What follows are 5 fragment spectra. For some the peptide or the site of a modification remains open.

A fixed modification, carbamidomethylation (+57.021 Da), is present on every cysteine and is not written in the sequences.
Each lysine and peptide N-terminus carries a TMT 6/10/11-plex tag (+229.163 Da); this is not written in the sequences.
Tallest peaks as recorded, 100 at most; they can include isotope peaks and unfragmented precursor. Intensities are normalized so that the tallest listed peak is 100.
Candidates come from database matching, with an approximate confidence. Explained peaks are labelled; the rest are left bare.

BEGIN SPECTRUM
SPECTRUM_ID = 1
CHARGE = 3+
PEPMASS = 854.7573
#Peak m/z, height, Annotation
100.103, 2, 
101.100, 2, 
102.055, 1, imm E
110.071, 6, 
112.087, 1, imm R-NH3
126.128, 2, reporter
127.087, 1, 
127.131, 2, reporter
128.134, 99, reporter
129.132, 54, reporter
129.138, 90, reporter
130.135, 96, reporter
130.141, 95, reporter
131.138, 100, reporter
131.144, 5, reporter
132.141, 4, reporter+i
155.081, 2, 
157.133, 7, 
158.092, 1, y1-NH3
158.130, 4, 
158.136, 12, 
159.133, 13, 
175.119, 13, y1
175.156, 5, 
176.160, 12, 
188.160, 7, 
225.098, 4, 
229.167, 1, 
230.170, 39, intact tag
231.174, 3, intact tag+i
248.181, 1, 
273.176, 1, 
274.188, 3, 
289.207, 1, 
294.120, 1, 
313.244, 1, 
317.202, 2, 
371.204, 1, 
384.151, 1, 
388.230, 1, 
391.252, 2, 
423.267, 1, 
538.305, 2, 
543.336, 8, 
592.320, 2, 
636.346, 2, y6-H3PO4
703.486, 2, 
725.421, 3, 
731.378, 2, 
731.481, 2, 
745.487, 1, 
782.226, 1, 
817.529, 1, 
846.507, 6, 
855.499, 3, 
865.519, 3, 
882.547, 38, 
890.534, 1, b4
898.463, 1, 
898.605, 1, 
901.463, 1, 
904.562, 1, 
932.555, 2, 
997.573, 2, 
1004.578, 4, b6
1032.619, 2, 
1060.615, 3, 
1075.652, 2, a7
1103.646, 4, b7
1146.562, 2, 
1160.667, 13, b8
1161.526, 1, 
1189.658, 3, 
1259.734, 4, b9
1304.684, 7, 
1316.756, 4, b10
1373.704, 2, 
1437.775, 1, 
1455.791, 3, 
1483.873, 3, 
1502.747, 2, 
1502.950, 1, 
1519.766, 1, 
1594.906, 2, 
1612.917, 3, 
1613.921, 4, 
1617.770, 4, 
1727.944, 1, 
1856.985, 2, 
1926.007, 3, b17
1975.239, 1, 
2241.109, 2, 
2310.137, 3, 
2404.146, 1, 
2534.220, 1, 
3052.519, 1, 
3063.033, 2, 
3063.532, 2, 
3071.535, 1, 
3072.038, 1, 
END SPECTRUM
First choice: KSSEGGVGVGPGGGDEPPTS[+79.9663]PR
Assignment confidence: medium
Could also be: KSSEGGVGVGPGGGDEPPT[+79.9663]SPR [very low]

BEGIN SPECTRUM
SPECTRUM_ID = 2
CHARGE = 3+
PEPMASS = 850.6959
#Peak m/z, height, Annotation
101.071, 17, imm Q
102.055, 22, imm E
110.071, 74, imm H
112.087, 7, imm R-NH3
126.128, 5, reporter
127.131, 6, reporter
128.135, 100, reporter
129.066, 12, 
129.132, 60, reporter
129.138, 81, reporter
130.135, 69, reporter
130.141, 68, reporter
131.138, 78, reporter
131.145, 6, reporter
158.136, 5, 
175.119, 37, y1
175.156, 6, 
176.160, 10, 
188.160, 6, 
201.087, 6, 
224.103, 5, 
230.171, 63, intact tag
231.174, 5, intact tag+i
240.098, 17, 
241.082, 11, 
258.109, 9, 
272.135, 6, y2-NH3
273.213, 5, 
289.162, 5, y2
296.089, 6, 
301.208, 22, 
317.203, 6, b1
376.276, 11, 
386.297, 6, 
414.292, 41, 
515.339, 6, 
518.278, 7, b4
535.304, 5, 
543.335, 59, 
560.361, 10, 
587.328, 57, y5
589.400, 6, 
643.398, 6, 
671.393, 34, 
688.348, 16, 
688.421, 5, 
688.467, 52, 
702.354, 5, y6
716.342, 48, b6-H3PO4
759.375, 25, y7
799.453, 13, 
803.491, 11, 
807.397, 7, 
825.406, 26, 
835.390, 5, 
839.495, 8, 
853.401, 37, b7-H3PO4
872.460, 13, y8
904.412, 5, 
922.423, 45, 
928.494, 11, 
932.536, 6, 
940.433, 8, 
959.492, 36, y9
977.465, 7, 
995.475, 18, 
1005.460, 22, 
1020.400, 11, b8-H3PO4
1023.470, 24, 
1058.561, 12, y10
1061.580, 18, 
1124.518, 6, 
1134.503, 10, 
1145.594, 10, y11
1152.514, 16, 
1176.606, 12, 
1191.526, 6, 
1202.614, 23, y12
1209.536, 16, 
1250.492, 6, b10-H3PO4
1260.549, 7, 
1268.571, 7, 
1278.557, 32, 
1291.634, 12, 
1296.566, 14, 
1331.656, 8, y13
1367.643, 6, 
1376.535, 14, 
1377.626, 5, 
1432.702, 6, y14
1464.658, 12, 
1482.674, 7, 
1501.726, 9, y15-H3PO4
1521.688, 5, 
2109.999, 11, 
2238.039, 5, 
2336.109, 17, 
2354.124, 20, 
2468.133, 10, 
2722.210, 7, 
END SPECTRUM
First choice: SSGGS[+79.9663]EHS[+79.9663]TEGSVSLGDGQLNR
Assignment confidence: medium
Could also be: SSGGS[+79.9663]EHST[+79.9663]EGSVSLGDGQLNR [very low]

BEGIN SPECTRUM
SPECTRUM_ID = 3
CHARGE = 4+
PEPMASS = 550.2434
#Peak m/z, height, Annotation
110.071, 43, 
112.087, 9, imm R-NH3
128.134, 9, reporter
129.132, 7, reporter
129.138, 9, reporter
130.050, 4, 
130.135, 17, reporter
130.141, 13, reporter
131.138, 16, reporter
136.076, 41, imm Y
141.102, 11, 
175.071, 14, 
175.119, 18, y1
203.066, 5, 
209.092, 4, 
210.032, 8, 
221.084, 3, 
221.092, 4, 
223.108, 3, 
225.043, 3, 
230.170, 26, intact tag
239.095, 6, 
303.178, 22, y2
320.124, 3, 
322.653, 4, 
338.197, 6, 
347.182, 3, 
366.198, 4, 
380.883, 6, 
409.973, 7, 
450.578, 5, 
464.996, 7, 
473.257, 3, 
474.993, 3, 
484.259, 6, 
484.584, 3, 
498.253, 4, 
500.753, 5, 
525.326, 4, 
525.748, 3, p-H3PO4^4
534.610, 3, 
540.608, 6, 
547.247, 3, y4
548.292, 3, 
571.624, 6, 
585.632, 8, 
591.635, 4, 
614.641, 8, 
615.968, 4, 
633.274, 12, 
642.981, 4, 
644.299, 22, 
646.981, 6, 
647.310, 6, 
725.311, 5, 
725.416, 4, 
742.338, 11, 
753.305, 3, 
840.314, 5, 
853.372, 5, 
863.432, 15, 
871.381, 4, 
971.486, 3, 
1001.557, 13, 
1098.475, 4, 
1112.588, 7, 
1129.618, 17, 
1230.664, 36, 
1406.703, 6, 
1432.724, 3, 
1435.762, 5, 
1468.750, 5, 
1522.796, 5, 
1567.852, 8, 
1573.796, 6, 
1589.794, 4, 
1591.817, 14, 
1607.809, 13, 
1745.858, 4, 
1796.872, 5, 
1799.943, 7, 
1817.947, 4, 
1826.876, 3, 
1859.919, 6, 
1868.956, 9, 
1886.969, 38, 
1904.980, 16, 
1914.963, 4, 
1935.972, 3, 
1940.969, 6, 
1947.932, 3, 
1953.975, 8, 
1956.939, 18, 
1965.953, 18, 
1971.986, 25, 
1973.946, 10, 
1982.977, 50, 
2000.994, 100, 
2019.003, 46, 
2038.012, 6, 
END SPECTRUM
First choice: Y[+79.9663]QTGEYLTEQEDEQR
Assignment confidence: very low
Could also be: YQTGEY[+79.9663]LTEQEDEQR [very low]

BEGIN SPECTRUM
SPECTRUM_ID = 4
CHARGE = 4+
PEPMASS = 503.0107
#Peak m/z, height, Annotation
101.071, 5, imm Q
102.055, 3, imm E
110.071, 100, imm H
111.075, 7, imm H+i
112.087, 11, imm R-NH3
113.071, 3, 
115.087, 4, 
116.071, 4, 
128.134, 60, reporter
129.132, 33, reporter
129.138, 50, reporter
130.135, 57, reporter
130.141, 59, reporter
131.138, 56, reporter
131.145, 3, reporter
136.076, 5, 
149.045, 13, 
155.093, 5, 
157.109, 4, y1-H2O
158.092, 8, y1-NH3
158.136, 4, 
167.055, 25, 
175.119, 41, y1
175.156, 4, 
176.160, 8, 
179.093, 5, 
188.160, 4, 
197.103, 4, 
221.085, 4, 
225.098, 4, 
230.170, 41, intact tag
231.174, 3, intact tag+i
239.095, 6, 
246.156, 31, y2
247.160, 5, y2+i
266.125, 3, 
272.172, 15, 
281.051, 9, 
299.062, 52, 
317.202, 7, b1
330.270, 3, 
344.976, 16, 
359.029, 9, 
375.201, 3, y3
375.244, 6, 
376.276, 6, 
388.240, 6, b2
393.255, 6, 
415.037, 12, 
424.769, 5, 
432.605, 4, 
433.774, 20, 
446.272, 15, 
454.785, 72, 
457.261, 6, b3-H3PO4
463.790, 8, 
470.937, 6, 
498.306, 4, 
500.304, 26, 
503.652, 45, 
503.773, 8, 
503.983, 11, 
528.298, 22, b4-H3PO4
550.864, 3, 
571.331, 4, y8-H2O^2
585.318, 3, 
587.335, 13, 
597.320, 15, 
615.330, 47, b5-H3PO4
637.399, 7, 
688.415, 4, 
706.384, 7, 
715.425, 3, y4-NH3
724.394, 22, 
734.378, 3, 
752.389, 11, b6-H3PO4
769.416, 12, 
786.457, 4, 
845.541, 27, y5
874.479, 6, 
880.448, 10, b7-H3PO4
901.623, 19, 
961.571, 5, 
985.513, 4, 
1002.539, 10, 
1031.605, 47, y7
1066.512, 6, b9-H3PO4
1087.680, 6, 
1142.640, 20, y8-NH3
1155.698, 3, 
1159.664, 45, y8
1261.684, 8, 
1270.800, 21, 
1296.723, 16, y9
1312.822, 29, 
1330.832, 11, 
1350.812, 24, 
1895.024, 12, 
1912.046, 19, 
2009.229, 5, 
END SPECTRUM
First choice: SAS[+79.9663]ASHQADIKEAR
Assignment confidence: medium
Could also be: SASAS[+79.9663]HQADIKEAR [very low]

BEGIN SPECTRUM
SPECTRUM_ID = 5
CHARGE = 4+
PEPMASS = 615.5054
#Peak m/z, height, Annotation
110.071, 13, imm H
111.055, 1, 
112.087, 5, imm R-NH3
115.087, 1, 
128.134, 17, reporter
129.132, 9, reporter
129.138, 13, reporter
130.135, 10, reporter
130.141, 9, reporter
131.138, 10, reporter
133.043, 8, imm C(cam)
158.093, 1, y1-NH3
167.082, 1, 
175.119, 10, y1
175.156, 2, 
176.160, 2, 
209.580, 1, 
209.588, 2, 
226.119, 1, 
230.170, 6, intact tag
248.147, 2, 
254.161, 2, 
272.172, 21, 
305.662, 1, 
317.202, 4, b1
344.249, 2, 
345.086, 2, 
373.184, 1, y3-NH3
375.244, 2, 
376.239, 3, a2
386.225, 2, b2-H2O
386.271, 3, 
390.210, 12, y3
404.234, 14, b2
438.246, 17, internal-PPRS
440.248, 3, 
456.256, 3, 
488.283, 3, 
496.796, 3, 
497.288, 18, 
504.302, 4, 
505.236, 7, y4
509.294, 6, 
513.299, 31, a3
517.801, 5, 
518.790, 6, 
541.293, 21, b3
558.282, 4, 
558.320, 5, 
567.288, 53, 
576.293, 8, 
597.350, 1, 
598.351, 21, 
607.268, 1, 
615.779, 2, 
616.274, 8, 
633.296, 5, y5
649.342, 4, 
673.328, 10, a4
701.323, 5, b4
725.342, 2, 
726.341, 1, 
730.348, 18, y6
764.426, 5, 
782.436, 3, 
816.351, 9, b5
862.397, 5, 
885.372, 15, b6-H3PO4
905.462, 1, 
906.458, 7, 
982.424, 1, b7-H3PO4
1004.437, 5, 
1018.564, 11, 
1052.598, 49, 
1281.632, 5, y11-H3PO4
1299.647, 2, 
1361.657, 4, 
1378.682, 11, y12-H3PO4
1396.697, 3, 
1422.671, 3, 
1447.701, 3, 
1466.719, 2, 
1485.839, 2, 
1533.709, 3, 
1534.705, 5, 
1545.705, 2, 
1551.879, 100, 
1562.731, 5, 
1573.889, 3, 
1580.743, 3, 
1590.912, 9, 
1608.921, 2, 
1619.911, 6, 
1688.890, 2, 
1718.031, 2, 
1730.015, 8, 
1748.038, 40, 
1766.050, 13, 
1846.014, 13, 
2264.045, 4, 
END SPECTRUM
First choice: SSHCDS[+79.9663]PPRSQT[+79.9663]PQDTNR
Assignment confidence: medium
Could also be: SSHCDS[+79.9663]PPRS[+79.9663]QTPQDTNR [very low]

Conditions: The sample originates from Homo sapiens. Proteins were cut into peptides with trypsin. Spectra from Q Exactive HF-X. The peak lists were processed by MaxQuant, which moves fragments of known charge to their 1+ m/z.